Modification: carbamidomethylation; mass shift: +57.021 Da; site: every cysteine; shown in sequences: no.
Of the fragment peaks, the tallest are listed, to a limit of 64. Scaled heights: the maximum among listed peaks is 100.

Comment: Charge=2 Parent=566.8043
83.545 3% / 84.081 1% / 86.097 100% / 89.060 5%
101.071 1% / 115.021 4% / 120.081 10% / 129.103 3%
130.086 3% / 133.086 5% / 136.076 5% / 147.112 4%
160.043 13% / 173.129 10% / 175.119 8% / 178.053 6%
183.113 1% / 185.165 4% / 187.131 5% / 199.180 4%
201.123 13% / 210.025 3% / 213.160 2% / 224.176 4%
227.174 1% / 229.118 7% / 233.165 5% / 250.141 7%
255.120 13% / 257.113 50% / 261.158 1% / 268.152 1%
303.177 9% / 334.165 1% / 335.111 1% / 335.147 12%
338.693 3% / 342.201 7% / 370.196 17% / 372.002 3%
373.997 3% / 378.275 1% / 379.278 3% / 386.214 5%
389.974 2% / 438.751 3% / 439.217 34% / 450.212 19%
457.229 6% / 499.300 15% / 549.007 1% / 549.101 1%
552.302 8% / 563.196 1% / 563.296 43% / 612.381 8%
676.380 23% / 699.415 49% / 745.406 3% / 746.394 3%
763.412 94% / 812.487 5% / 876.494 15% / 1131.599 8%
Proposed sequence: (+27.99)-EVISILM(+15.99)QR, probability 90%
Mods: formylation on the N-terminus and oxidation on M7
Chemical formula: C48H85N13O16S
Monoisotopic mass: 1131.5958 Da
Intensity explained: 79%
Backbone bonds with an ion: 7 of 8
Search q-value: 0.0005
Observed mass: 1131.594 Da
Residues whose order the peaks leave open: E1-V2
Explained peaks:
mz,ion
86.097,Imm-L/I
101.071,Imm-Q
173.129,internal IS-28
175.119,y1
183.113,internal IS-18
185.165,internal VI-28
199.180,internal IL-28
201.123,internal IS
213.160,internal VI
227.174,internal IL
229.118,a2
257.113,b2
303.177,y2
338.693,y5^2
342.201,a3
370.196,b3
386.214,y3-64
438.751,y7^2
439.217,b4-18
450.212,y3
457.229,b4
499.300,y4-64
552.302,b5-18
563.296,y4
612.381,y5-64
676.380,y5
699.415,y6-64
745.406,y6-18
763.412,y6
876.494,y7

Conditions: Sample species: Arabidopsis thaliana. Conditions of this sample: strain: Col-0; material: root; treatment: biotin 150 µM, 1 h; extract: streptavidin pull-down of biotinylated proteins. Digestion protease: trypsin. Instrument: Q Exactive HF. Note that fragments of known charge are reported as if singly charged.